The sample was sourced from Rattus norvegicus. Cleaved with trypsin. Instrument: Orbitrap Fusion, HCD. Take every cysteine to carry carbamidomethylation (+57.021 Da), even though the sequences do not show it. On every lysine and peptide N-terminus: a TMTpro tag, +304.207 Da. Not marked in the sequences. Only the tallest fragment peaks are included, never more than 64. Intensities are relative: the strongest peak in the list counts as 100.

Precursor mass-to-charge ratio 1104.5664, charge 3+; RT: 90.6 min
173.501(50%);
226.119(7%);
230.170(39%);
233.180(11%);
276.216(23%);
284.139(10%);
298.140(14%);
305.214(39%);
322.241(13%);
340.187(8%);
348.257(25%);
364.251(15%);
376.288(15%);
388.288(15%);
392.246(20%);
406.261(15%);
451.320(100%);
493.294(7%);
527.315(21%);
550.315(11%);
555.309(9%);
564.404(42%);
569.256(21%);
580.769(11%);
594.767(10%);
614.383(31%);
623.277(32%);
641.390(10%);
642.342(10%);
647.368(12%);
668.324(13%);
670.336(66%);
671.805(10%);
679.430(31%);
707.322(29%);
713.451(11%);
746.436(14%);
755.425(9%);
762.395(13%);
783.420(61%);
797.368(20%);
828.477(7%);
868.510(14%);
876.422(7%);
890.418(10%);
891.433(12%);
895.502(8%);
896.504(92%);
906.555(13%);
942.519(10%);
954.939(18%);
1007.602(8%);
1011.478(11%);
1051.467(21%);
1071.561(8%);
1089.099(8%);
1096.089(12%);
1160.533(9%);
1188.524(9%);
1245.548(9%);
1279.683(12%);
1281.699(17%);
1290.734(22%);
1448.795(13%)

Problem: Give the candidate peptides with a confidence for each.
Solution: TSGPDECHGPAPTPAELPWTNIDLK, 0.99

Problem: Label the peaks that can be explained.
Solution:
226.12 → internal-GPA
298.14 → internal-PAE
305.21 → intact tag
340.19 → internal-ELP
406.26 → b1
451.32 → y1
493.29 → b2
550.32 → b3
564.40 → y2
594.77 → b8 2+
623.28 → b9 2+
647.37 → b4
671.81 → b10 2+
679.43 → y3
707.32 → b11 2+
762.40 → b5
797.37 → b13-H2O 2+
890.42 → b15 2+
891.43 → b6
906.56 → y5
954.94 → b16 2+
1007.60 → y6
1011.48 → b17 2+
1051.47 → b7
1160.53 → a8
1188.52 → b8
1245.55 → b9
1290.73 → y8

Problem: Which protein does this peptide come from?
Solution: Tectonin beta-propeller repeat-containing protein 1 (Tecpr1, Q3ZBA0), residues 474 to 498.

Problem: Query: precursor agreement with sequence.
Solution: By calculation the m/z is 1104.5669, which means an error of -0.5 ppm.

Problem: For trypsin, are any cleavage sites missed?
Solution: None present.

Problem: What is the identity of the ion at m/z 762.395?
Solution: The peak at m/z 762.395 is b5: the first 5 residues (TSGPD), charge 1+.